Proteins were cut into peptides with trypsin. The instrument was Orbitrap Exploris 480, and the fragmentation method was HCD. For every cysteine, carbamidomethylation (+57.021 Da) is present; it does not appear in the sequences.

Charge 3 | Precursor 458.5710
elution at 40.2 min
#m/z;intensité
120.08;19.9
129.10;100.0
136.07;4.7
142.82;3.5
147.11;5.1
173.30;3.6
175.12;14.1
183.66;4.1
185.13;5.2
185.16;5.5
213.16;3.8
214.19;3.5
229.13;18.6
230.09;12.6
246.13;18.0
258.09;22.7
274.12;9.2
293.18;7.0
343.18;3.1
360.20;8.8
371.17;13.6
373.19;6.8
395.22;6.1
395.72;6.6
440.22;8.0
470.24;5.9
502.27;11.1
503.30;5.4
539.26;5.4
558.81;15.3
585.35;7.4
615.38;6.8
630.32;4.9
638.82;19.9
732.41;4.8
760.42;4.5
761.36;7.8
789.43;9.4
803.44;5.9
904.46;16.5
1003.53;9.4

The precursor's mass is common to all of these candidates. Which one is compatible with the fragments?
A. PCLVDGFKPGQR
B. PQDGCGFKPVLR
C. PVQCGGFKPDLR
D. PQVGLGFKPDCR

Option A: PCLVDGFKPGQR.

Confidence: 99%
Marked peaks: F immonium 120.08, y1 175.12, int(LV-CO) 185.16, int(LV) 213.16, y4++ 229.13, a2 230.09, int(CL-CO) 246.13, b2 258.09, int(CL) 274.12, y5++ 293.18, a3 343.18, y3 360.20, b3 371.17, y7++ 395.22, y4-NH3 440.22, b4 470.24, y9++ 502.27, y10++ 558.81, y5 585.35, y11-NH3++ 630.32, y11++ 638.82, y6 732.41, y7 789.43, y8 904.46, y9 1003.53